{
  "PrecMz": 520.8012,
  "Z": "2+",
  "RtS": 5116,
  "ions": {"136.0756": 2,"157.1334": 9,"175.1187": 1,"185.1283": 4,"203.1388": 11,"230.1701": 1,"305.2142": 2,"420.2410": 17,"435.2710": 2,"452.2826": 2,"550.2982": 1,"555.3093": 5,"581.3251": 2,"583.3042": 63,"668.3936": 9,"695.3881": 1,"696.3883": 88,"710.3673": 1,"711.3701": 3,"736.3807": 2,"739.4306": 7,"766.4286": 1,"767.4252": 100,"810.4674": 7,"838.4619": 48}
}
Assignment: (tmtpro)-DYLAALA (0.60); else (tmtpro)-DYLAAIA (0.35)
These differ only by I and L, which have the same mass.
Explained peaks (top candidate):
- 203.1388: y2 +LA
- 420.2410: b1 +(tmtpro)-D
- 583.3042: b2 +Y
- 696.3883: b3 +L
- 767.4252: b4 +A
- 838.4619: b5 +A
- 185.1283: y2-H2O
- 555.3093: a2
- 668.3936: a3
- 739.4306: a4
- 810.4674: a5
- 136.0756: Imm-Y
- 305.2142: intact tag

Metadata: Source organism: Rattus norvegicus. Experimental condition: material: hippocampus; time: young adult (8 weeks old at start); tmt mix: ethanol gavage and water gavage rats; fraction: 24. Digestion: trypsin. Instrument = Q Exactive HF.